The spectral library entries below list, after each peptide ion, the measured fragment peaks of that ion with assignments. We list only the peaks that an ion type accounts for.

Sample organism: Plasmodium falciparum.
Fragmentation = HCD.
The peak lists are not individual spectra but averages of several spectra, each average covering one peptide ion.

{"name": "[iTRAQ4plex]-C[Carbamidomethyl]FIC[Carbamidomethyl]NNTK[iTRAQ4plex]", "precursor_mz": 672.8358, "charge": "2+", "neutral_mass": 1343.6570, "moz": [145.108, 277.143, 291.214, 305.139, 392.262, 424.212, 452.207, 489.278, 506.303, 537.294, 565.292, 603.325, 620.348, 663.830, 664.324, 664.824, 763.352, 780.376, 839.366, 893.463, 1040.531], "h": [41, 28, 83, 46, 79, 14, 47, 18, 51, 32, 72, 20, 73, 24, 45, 51, 23, 100, 21, 35, 32], "ann": ["intact tag", "a1", "y1", "b1", "y2", "a2", "b2", "y3-NH3", "y3", "a3", "b3", "y4-NH3", "y4", "prec-H2O^2+", "prec-NH3^2+", "prec-NH3^2+ M+1", "y5-NH3", "y5", "b5", "y6", "y7"]}
Confidence in the match: secure, 99%

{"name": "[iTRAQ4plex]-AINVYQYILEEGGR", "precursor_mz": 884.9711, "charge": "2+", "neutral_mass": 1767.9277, "moz": [136.076, 145.109, 158.092, 175.119, 188.151, 216.146, 289.162, 329.230, 415.278, 418.204, 443.273, 514.347, 542.342, 547.246, 655.322, 660.331, 705.405, 773.414, 833.465, 876.449, 936.479, 1064.536, 1227.609], "h": [17, 33, 7, 7, 8, 24, 11, 10, 11, 21, 100, 25, 74, 13, 8, 24, 13, 13, 9, 5, 18, 10, 8], "ann": ["immonium Y", "intact tag", "y1-NH3", "y1", "a1", "b1", "y3", "b2", "a3", "y4", "b3", "a4", "b4", "y5", "y11-NH3^2+", "y6", "b5", "y7", "b6", "prec-NH3^2+", "y8", "y9", "y10"]}
Confidence in the match: secure, 99%

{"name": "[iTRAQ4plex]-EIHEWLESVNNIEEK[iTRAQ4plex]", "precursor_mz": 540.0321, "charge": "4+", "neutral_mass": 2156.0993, "moz": [110.072, 145.108, 159.092, 215.139, 229.094, 243.135, 246.157, 291.216, 327.173, 359.242, 402.248, 420.213, 420.259, 476.755, 524.296, 531.289, 532.302, 549.302, 575.787, 584.793, 625.320, 653.338, 691.349, 839.415, 952.503, 1081.547, 1150.567], "h": [9, 17, 22, 8, 11, 15, 20, 74, 10, 16, 28, 53, 56, 44, 16, 53, 10, 100, 81, 54, 15, 41, 16, 18, 11, 10, 7], "ann": ["immonium H", "intact tag", "immonium W", "int(LE-CO)", "int(NN)", "int(LE)", "a1", "y1", "b4^2+", "a2", "y2-H2O", "b5^2+", "y2", "b6^2+", "b3", "y3-H2O", "y3-H2O M+1", "y3", "b8-H2O^2+", "b8^2+", "b9-H2O^2+", "b4", "b10^2+", "b5", "b6", "b7", "b8-H2O"]}
Confidence in the match: secure, 99%